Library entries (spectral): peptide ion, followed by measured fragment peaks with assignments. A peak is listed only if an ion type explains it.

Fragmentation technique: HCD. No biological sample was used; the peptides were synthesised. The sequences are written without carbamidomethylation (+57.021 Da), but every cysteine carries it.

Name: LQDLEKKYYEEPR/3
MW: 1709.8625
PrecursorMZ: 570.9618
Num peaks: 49
112.087 1 immonium R-NH3
136.076 13 immonium Y
158.092 2 y1-NH3
175.119 11 y1
201.124 19 DL-CO internal
216.098 1 QD-CO internal
225.124 14 b2-NH3
229.118 13 DL internal
240.134 27 EK-H2O internal
242.150 17 b2
244.093 11 QD internal
254.161 2 y2-H2O
255.145 15 y2-NH3
257.197 10 KK internal
258.145 5 EK internal
272.172 100 y2
293.113 1 YE internal
299.139 4 YY-CO internal
327.135 2 YY internal
339.166 3 b3-H2O
340.150 7 b3-NH3
357.177 15 b3
358.161 5 DLE internal
368.231 2 EKK-H2O internal
383.203 2 y3-H2O
386.242 2 EKK internal
401.215 14 y3
420.262 3 KKY internal
422.154 1 YEE internal
492.744 6 y7++
499.326 2 LEKK internal
530.257 21 y4
548.278 2 y8-NH3++
549.305 1 EKKY internal
556.791 16 y8++
612.307 7 y9-H2O++
621.312 5 y9++
677.854 11 y10++
693.321 44 y5
726.859 4 y11-NH3++
735.368 25 y11++
790.391 8 y12-H2O++
790.886 23 y12-NH3++
799.399 7 y12++
856.384 65 y6
967.455 2 y7-NH3
984.479 37 y7
1112.574 11 y8
1241.619 4 y9
Certainty: very high

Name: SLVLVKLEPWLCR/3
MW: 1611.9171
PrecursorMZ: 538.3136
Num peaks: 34
159.092 2 immonium W
173.128 72 a2
175.119 3 y1
185.165 8 LV-CO internal
201.123 44 b2
213.160 10 LV internal
228.171 5 VK internal
300.192 13 b3
312.228 3 VLV internal
335.150 4 y2
341.255 2 LVK internal
366.186 19 y5++
371.228 2 KLE internal
413.275 3 b4
440.324 2 VLVK internal
448.232 12 y3
454.338 3 LVKL internal
470.298 3 VKLE internal
471.604 1 y11+++
512.343 2 b5
551.297 21 y8++
591.829 1 y9-H2O++
600.832 25 y9++
634.312 6 y4
648.366 2 y10-H2O++
657.374 44 y10++
697.903 2 y11-H2O++
706.908 100 y11++
731.366 31 y5
860.407 12 y6
882.567 4 b8
973.493 14 y7
1101.588 5 y8
1200.662 1 y9
Certainty: very high

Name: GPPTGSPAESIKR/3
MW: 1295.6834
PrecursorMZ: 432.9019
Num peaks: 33
127.087 53 a2
155.082 28 b2
171.113 6 PT-CO internal
175.119 3 y1
199.108 7 PT internal
238.119 2 PTG-H2O internal
246.108 1 TGS internal
252.135 2 b3
252.169 1 y4++
256.129 2 PTG internal
298.140 2 PAE internal
303.214 1 y2
343.161 9 PTGS internal
353.182 1 b4
381.544 6 y11+++
400.735 14 y7++
413.895 8 y12+++
426.899 3 prec-H2O+++
435.246 1 y8-H2O++
444.251 3 y8++
463.757 1 y9-H2O++
472.762 8 y9++
503.331 4 y4
514.281 3 y10-H2O++
523.286 13 y10++
562.807 12 y11-H2O++
571.812 100 y11++
632.374 3 y5
703.411 2 y6
800.463 16 y7
887.495 1 y8
944.517 9 y9
1045.566 5 y10
Certainty: very high

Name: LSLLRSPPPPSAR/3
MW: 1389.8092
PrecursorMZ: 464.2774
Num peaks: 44
157.097 2 SP-CO internal
158.092 1 y1-NH3
173.129 15 a2
175.119 8 y1
183.113 1 b2-H2O
185.092 2 SP internal
195.113 1 PP internal
201.123 16 b2
246.156 1 y2
264.151 5 y5++
270.191 3 LR internal
296.197 4 b3-H2O
312.677 5 y6++
326.709 4 b6-H2O++
333.188 2 y3
335.716 3 b6++
357.227 1 LRS internal
375.237 8 b7-H2O++
383.275 3 LLR internal
384.242 11 b7++
412.230 2 y4-H2O
413.215 4 y4-NH3
423.763 2 b8-H2O++
430.241 59 y4
432.769 6 b8++
454.280 1 LRSP internal
470.308 8 SLLR internal
482.771 4 y9++
509.281 2 y5-H2O
510.268 5 y5-NH3
527.294 66 y5
583.394 4 b5
586.848 2 y11-H2O++
595.854 63 y11++
607.319 1 y6-NH3
624.348 23 y6
630.365 5 y12-H2O++
639.370 100 y12++
642.431 4 a6
652.416 5 b6-H2O
670.425 14 b6
721.398 8 y7
767.483 2 b7
808.431 6 y8
Certainty: very high

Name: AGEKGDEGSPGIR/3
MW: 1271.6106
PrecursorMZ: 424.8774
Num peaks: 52
117.066 1 GS-CO internal
129.066 5 b2
143.118 1 GI-CO internal
145.061 2 GS internal
155.082 4 PG internal
158.093 2 y1-NH3
159.076 1 GE-CO internal
171.113 2 GI internal
173.056 1 GD internal
175.119 11 y1
187.072 3 GE internal
221.642 56 y4++
240.135 4 EK-H2O internal
258.109 2 b3
258.145 1 EK internal
265.159 1 y5++
268.165 3 PGI internal
271.176 1 y2-NH3
284.664 2 y6-H2O++
288.203 4 y2
297.156 2 GEK-H2O internal
301.151 2 KGD internal
315.167 2 GEK internal
328.198 3 y3-NH3
344.151 2 b7++
345.225 39 y3
359.120 1 GDEG internal
372.189 1 GEKG internal
372.662 1 b8++
386.205 1 b4
418.874 2 prec-H2O+++
430.196 3 EKGD internal
442.277 100 y4
443.224 2 b5
499.258 3 y10-H2O++
508.264 3 y10++
529.310 6 y5
540.242 2 b6-H2O
558.252 10 b6
568.321 4 y6-H2O
586.331 8 y6
592.292 3 y12-H2O++
601.295 2 y12++
669.286 2 b7-H2O
687.295 4 b7
697.370 2 y7-H2O
726.306 4 b8-H2O
744.317 11 b8
813.339 2 b9-H2O
831.350 2 b9
869.413 3 y9-H2O
887.423 4 y9
Certainty: very high

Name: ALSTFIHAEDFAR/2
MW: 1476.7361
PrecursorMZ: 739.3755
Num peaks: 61
110.071 7 immonium H
120.081 6 immonium F
157.134 29 a2
158.093 2 y1-NH3
161.092 2 ST-CO internal
171.077 4 ST-H2O internal
173.129 2 LS-CO internal
175.119 11 y1
185.129 24 b2
189.087 2 ST internal
201.124 2 LS internal
209.104 3 HA internal
219.113 2 FA internal
221.129 3 TF-CO internal
223.155 1 IH-CO internal
229.131 2 y2-NH3
246.157 2 y2
249.124 4 TF internal
251.151 3 IH internal
254.150 7 b3-H2O
272.161 7 b3
318.145 12 STF-H2O internal
336.156 8 STF internal
355.198 16 b4-H2O
373.209 3 b4
393.225 32 y3
398.218 2 FIH internal
414.195 1 y7-H2O++
423.199 37 y7++
449.240 3 LSTF internal
453.173 4 HAED internal
479.741 10 y8++
492.282 7 a5
502.266 12 b5-H2O
508.252 10 y4
520.277 9 b5
553.275 8 y9++
594.793 2 y10-H2O++
603.799 11 y10++
605.368 2 a6
615.351 2 b6-H2O
633.362 2 b6
637.295 16 y5
647.315 23 y11++
703.856 5 y12++
708.331 56 y6
730.372 5 prec-H2O++
742.427 3 a7
770.421 5 b7
827.382 1 y7-H2O
828.367 3 y7-NH3
841.455 2 b8
845.390 100 y7
941.445 1 y8-NH3
958.475 42 y8
1085.525 3 b10
1105.542 21 y9
1206.593 9 y10
1275.623 1 y11-H2O
1276.618 1 y11-H2O M+1
1293.625 18 y11
Certainty: very high